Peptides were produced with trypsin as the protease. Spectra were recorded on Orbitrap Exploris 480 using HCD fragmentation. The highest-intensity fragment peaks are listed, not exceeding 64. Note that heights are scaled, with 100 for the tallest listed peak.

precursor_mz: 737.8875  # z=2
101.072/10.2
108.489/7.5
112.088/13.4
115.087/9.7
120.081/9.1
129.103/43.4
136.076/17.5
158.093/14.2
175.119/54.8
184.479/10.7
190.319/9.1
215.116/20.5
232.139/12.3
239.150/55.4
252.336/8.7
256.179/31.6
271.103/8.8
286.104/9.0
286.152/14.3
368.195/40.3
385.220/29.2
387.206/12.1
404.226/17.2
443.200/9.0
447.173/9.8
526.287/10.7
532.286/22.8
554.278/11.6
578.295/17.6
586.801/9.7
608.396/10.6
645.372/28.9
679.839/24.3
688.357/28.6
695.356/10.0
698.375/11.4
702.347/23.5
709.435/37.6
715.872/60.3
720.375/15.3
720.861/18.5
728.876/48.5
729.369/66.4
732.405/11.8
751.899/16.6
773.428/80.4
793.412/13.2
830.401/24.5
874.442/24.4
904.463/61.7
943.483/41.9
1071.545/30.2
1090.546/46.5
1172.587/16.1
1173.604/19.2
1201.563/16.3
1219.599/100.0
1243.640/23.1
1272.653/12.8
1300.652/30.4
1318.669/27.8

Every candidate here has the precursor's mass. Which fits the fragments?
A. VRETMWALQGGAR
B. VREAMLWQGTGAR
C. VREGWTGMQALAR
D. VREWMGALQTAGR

VREWMGALQTAGR (D). Matched b and y ions stand at 9 for A, 11 for B, 8 for C and 20 for D.

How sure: 99%
Assigned peaks:
- immonium Q, 101.072
- immonium R-17, 112.088
- y1-17, 158.093
- y1, 175.119
- y2-17, 215.116
- y2, 232.139
- b2-17, 239.150
- b2, 256.179
- y3-17, 286.152
- b3-17, 368.195
- b3, 385.220
- y4-17, 387.206
- y4, 404.226
- int EWM, 447.173
- y5, 532.286
- b4-17, 554.278
- b10-17^2+, 578.295
- b10^2+, 586.801
- y6, 645.372
- y12-17^2+, 679.839
- y12^2+, 688.357
- b5, 702.347
- p-18^2+, 728.876
- p-17^2+, 729.369
- y8, 773.428
- b7, 830.401
- y9, 904.463
- b8, 943.483
- b9, 1071.545
- y10, 1090.546
- b10, 1172.587
- y11-18, 1201.563
- y11, 1219.599
- b11, 1243.640
- a12, 1272.653
- b12, 1300.652